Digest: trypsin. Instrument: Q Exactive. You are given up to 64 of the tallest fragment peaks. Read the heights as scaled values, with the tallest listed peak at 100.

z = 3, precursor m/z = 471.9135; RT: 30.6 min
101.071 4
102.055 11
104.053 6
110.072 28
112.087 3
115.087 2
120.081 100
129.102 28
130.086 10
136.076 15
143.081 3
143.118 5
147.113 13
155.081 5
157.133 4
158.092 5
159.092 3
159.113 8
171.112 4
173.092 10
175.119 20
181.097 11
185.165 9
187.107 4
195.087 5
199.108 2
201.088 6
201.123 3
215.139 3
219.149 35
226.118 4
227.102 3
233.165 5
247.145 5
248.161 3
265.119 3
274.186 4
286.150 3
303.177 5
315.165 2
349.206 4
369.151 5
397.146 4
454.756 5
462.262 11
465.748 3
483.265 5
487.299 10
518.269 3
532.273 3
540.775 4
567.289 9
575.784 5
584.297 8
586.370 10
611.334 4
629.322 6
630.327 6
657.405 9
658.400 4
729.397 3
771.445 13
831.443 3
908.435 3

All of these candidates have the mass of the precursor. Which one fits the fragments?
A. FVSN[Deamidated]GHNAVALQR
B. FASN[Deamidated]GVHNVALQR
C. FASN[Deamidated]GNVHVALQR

A, FVSN[Deamidated]GHNAVALQR.

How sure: almost certain, 98%
Identified fragments: 175.119 = y1 +R, 303.177 = y2 +Q, 487.299 = y4 +AL, 586.370 = y5 +V, 657.405 = y6 +A, 771.445 = y7 +N, 454.756 = y8++ +H, 483.265 = y9++ +G, 540.775 = y10++ +N[Deamidated], 584.297 = y11++ +S, 247.145 = b2 +FV, 158.092 = y1-NH3, 286.150 = y2-NH3, 532.273 = y10-NH3++, 575.784 = y11-NH3++, 219.149 = a2, 143.118 = int AV-CO, 159.113 = int VS-CO, 171.112 = int AV, 187.107 = int VS, 195.087 = int GH, 397.146 = int SN[Deamidated]GH, 101.071 = immonium Q, 110.072 = immonium H, 112.087 = immonium R-NH3, 120.081 = immonium F